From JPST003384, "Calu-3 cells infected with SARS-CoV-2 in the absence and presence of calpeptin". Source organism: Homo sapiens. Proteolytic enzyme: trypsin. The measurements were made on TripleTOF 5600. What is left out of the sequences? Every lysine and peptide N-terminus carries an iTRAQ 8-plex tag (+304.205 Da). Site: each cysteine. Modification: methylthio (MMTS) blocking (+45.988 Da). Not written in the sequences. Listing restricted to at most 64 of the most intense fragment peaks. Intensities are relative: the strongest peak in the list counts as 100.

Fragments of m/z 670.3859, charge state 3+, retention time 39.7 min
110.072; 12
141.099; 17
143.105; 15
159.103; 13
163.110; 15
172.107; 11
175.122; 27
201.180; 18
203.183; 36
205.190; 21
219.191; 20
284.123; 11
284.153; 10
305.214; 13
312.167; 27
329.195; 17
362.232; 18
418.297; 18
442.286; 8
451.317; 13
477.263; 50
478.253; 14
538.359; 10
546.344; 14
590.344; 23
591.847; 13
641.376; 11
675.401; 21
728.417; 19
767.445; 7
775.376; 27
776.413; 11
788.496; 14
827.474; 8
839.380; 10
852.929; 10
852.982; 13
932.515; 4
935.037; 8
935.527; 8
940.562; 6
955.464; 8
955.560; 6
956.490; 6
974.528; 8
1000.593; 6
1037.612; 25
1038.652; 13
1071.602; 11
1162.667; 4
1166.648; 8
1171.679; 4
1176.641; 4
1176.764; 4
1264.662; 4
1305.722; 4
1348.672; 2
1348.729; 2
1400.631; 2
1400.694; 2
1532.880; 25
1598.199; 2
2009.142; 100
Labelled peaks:
2009.142 → prec
477.263 → b2
175.122 → y1
312.167 → y3-NH3
1037.612 → y10
1532.880 → y14
590.344 → b3
728.417 → y7
362.232 → b1
329.195 → y3
478.253 → b6-NH3++
305.214 → intact tag
591.847 → b8++
641.376 → b9++
442.286 → y4
1166.648 → y11
827.474 → y8
940.562 → y9
1305.722 → y12-NH3
Assignment: GDLPREPLVATNLPGR
Confidence in the match: confident, 99%
Runners-up: none
Calculated mass: 2008.1372 Da
Backbone bonds with an ion: 11 of 15
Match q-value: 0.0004
Source protein: Lamina-associated polypeptide 2, isoform alpha (TMPO, P42166)
Protein positions: 249-264
Organism: Homo sapiens
Neutral mass: 2008.136 Da